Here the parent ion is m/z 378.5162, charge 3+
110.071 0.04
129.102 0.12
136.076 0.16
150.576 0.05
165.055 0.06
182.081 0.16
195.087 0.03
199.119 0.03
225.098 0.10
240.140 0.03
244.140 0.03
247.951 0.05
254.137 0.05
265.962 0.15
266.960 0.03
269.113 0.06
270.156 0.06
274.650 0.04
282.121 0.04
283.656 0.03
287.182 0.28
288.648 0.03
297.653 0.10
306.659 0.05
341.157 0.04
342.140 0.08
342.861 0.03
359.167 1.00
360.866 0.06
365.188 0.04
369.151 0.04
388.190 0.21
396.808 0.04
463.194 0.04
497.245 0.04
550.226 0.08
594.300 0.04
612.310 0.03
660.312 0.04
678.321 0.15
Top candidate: RSDPKSHGSY (very strong, 99%)
Formula: C47H72N16O17
Error: +0.6 ppm
Bonds covered: 7 of 9
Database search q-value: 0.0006
Neutral mass: 1132.527 Da
Residues whose order the peaks leave open: R1-S2, H7-G8
Explained peaks:
* 110.07 = Imm-H
* 136.08 = Imm-Y
* 182.08 = y1+
* 195.09 = internal HG
* 225.10 = internal SH
* 244.14 = b2+
* 269.11 = y2+
* 282.12 = internal SHG
* 283.66 = b5-H2O++
* 341.16 = b3-H2O+
* 342.14 = b3-NH3+
* 359.17 = b3+
* 369.15 = internal SHGS
* 388.19 = y7++
* 463.19 = y4+
* 550.23 = y5+
* 594.30 = internal PKSHGS
* 660.31 = y6-H2O+
* 678.32 = y6+

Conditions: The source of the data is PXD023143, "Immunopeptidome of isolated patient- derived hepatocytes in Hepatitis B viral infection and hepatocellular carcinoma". The biological material was derived from Homo sapiens. Conditions of this sample: extract: HLA-I bound peptides (immunoprecipitation). The workflow contained no protease digestion step. Precursors were fragmented using HCD; instrument: Orbitrap Fusion Lumos.